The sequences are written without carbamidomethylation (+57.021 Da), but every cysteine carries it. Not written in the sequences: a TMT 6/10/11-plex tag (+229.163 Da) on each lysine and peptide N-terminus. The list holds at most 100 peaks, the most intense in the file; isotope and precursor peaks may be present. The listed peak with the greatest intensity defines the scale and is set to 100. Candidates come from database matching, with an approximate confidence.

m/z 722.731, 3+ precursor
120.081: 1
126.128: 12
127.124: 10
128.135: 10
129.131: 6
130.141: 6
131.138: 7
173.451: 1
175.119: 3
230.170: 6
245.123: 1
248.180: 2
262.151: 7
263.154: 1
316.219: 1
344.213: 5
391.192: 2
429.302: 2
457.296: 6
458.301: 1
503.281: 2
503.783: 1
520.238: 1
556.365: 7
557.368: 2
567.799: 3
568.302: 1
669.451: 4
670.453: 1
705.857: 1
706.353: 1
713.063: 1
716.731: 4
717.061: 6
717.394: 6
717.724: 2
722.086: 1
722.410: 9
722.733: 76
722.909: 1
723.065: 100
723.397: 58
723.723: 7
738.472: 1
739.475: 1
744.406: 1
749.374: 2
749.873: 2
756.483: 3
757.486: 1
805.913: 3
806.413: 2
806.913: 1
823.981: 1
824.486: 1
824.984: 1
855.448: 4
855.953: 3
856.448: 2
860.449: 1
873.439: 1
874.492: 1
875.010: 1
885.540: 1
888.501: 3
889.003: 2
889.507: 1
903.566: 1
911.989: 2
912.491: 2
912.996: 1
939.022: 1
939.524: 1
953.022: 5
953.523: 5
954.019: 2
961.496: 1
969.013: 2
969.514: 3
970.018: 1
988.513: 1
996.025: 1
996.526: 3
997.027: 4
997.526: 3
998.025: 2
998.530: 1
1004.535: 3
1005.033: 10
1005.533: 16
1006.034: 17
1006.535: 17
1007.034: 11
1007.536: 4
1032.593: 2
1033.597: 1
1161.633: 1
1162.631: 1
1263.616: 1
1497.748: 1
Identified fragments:
175.12  y1
262.15  y2
391.19  y3
520.24  y4
503.28  y6 2+
567.80  y7 2+
705.86  y9 2+
1497.75  y10
749.37  y10 2+
805.91  y11 2+
855.45  y12 2+
911.99  y13 2+
344.21  b1
457.30  b2
556.37  b3
669.45  b4
756.48  b5
1032.59  b7
1161.63  b8
823.98  b10 2+
888.50  b11 2+
953.02  b12 2+
996.53  b13 2+
245.12  y2-NH3
988.51  y6-NH3
738.47  b5-H2O
885.54  b6-H2O
316.22  a1
429.30  a2
716.73  prec-H2O 3+
717.06  prec-NH3 3+
722.73  prec 3+
744.41  internal EEQK
120.08  imm F
230.17  tag ion
126.13  reporter ion
127.12  reporter ion
128.14  reporter ion
129.13  reporter ion
130.14  reporter ion
131.14  reporter ion
263.15  y2 13C
458.30  b2 13C
503.78  y6 2+ 13C
557.37  b3 13C
568.30  y7 2+ 13C
670.45  b4 13C
706.35  y9 2+ 13C
717.39  prec-NH3 3+ 13C
717.72  prec-NH3 3+ 13C2
723.07  prec 3+ 13C
723.40  prec 3+ 13C2
739.48  b5-H2O 13C
749.87  y10 2+ 13C
757.49  b5 13C
806.41  y11 2+ 13C
806.91  y11 2+ 13C2
824.49  b10 2+ 13C
824.98  b10 2+ 13C2
855.95  y12 2+ 13C
856.45  y12 2+ 13C2
889.00  b11 2+ 13C
889.51  b11 2+ 13C2
912.49  y13 2+ 13C
913.00  y13 2+ 13C2
953.52  b12 2+ 13C
954.02  b12 2+ 13C2
997.03  b13 2+ 13C
997.53  b13 2+ 13C2
998.03  b13 2+ 13C3
1033.60  b7 13C
1162.63  b8 13C
Likeliest peptide: NIVISFEEQKEESR
Confidence: 99%
PTMs: only the fixed ones; Theoretical neutral mass: 2165.1734 Da; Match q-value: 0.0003; Neutral mass: 2165.171 Da; Residues whose order the peaks leave open: F6-E7, Q9-K10

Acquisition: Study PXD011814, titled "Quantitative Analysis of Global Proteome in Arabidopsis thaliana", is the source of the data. The sample analysed here came from Arabidopsis thaliana. Quantitative proteomics of Arabidopsis thaliana seedlings comparing the gr1 mutant with wild type. Samples were TMT 6-plex labelled, pooled and fractionated by high pH reverse-phase HPLC, so each run is one fraction of the mixed sample. Liquid nitrogen grinding, urea lysis, TCA precipitation, trypsin digestion, TMT 6-plex labelling, high pH RP-HPLC into 18 fractions, nanoLC-MS/MS on Q Exactive with EASY-nLC 1000. Proteolysis: trypsin. For these measurements the instrument was Q Exactive and fragmentation was done by HCD.